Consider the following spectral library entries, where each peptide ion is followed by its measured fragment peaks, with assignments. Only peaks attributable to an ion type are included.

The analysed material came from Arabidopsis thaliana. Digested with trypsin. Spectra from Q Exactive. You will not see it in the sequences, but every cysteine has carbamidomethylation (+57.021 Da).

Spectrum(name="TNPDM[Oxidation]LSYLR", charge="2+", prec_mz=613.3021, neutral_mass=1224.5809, mz_values=[473.75,505.76,538.30,651.38,734.42,798.42,849.45,913.45,946.49,1010.49], intensity_values=[41,100,16,18,15,18,28,26,80,68], ann=["y8-CH4SO²⁺","y8²⁺","y4","y5","y6-CH4SO","y6","y7-CH4SO","y7","y8-CH4SO","y8"])
Est. probability: 0.99